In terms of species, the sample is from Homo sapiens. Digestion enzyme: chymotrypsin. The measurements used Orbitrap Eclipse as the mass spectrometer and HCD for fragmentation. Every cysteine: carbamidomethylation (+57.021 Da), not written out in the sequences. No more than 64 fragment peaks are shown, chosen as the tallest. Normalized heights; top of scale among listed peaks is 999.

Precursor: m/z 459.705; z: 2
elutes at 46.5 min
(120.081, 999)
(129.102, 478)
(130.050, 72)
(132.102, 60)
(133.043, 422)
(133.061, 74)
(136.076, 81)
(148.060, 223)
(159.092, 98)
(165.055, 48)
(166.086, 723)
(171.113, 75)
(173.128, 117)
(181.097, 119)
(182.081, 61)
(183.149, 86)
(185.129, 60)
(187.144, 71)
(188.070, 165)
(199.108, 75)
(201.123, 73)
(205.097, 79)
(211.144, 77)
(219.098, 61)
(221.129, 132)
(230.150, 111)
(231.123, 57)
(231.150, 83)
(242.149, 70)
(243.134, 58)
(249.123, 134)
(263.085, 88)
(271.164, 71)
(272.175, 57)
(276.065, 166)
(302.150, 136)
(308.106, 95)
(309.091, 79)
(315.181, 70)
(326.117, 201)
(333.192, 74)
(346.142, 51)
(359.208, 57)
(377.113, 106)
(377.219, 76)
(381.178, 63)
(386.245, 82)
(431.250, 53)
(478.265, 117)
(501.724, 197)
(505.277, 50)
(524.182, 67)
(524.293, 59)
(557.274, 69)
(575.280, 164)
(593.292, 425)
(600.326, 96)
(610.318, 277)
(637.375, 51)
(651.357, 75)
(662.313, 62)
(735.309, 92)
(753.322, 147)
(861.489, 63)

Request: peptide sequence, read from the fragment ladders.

Precursor: m/z 459.705; charge: 2+; neutral mass: 917.395 Da.

We read the b series from the N-terminus, starting from a proton (1.007):
b2 230.150: +229.143 = a gap that could be K + T
b3 377.219: +147.069 = F
b4 478.265: +101.046 = T
b5 593.292: +115.027 = D
b6 753.322: +160.030 = C(+57.02)
Beyond the last b ion, up to the whole peptide (MH+, less water): 147.07 = F

Partial sequence: [gap 229.143]FTDCF.

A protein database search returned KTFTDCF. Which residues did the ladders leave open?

KT accounts for the 229.143 gap (calc. 229.143).
Calculated mass 917.395 Da; observed 917.395 Da.

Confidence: confident, 99%
Assignments: [(166.086, "y1"), (326.117, "y2"), (230.150, "b2"), (377.219, "b3"), (478.265, "b4"), (593.292, "b5"), (753.322, "b6"), (308.106, "y2-H2O"), (524.182, "y4-H2O"), (359.208, "b3-H2O"), (231.123, "b4-NH3++"), (575.280, "b5-H2O"), (735.309, "b6-H2O"), (377.113, "int. TDC"), (120.081, "immonium F"), (133.043, "immonium C(cam)")]